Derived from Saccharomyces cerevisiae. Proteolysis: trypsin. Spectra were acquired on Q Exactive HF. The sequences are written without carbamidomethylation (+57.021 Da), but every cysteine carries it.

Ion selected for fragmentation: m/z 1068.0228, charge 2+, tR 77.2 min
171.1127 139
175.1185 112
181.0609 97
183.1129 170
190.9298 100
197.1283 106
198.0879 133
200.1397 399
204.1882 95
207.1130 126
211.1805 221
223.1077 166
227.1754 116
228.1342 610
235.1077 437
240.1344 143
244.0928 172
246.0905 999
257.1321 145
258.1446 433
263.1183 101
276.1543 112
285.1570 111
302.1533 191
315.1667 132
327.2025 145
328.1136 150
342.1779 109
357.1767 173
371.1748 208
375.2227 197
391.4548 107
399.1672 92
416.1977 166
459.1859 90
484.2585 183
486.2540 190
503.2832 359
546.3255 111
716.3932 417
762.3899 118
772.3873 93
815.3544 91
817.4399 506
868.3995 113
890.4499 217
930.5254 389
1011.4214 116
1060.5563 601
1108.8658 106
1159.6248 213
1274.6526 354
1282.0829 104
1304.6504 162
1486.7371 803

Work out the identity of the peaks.
171.1127: b(2)
244.0928: int. GGE
258.1446: y(2)-18
276.1543: y(2)
302.1533: b(3)
315.1667: int. NIS
327.2025: int. VQV
342.1779: int. NVQ
357.1767: int. QVE
375.2227: y(3)
399.1672: b(4)-17
416.1977: b(4)
486.2540: y(4)-17
503.2832: y(4)
716.3932: y(6)
817.4399: y(7)
930.5254: y(8)
1304.6504: y(12)

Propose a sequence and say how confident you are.
GIMNISNTGGEMLTNVQVEK - 0.99

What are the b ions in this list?
b2, b3 and b4.

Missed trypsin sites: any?
The peptide contains none.